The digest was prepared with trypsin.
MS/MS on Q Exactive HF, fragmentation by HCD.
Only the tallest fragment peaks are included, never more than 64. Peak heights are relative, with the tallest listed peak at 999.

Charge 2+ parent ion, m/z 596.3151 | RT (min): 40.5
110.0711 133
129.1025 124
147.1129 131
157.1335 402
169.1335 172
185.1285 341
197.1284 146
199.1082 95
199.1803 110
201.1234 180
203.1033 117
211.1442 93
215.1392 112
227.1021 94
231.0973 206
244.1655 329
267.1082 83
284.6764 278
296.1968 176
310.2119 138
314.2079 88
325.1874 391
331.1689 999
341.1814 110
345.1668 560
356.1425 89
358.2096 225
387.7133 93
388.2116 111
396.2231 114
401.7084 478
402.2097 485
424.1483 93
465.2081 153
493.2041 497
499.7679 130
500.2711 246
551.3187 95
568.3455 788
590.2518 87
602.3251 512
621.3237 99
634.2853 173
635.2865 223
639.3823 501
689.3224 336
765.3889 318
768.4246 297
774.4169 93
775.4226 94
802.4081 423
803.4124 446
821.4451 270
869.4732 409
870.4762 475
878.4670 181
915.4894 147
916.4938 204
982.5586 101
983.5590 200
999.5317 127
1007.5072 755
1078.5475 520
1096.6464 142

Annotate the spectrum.
147.1129 (y1); 621.3237 (y5); 821.4451 (y7); 1007.5072 (y9); 1078.5475 (y10); 185.1285 (b2); 129.1025 (y1-18); 157.1335 (a2)

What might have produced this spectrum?
1. IAGESLMETLK | 0.90

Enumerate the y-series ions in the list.
y1, y5, y7, y9 and y10.

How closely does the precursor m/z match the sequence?
We calculate m/z 596.3181, so the error is -5.1 ppm.

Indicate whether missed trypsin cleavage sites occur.
Missed sites: 0.

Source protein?
15-hydroxyprostaglandin dehydrogenase [NAD(+)] (zgc:56585, A0A2U9B7U9), residues 40 to 50.